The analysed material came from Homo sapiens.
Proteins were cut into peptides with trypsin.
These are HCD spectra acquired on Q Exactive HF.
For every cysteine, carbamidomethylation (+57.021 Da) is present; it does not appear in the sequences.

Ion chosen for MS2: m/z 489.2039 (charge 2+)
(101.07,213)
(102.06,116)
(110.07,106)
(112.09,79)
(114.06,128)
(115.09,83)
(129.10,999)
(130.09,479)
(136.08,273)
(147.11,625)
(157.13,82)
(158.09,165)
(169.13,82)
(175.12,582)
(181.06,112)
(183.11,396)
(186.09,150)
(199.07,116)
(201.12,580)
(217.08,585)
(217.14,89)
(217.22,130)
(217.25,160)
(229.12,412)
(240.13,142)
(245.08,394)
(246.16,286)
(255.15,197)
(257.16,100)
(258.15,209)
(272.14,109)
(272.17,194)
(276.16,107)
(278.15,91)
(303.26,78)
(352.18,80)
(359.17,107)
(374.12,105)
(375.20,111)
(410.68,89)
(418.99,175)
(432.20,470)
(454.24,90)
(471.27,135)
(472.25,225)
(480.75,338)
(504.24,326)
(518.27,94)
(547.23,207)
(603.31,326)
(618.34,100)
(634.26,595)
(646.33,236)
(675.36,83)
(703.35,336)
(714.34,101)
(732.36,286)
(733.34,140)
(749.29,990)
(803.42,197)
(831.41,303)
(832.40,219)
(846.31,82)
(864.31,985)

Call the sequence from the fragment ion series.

The neutral mass of the precursor (m/z 489.2039, 2+) is 976.393 Da.

y series, C-terminal end first, starting from the mass of water plus a proton (19.018):
y1 175.12: +156.10 = R
y2 272.17: +97.05 = P
y3 432.20: +160.03 = C(+57.02)
y4 547.23: +115.03 = D
y5 634.26: +87.03 = S
y6 749.29: +115.03 = D
y7 864.31: +115.02 = D
MH+ minus the last y ion: 113.09 = L/I

It matches LDDSDCPR, which is 976.392 Da by calculation. Telling L from I takes more than these masses.

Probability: 0.99
Fragment annotation: 112.09 imm R-NH3, 158.09 y1-NH3, 175.12 y1, 201.12 a2, 229.12 b2, 255.15 y2-NH3, 272.17 y2, 432.20 y3, 547.23 y4, 634.26 y5, 749.29 y6, 846.31 y7-H2O, 864.31 y7
Another precursor seems to contribute: DEEVEEAR, charge 2, m/z 488.71; its peaks: 245.08 b2, 246.16 y2, 374.12 b3, 375.20 y3, 504.24 y4, 603.31 y5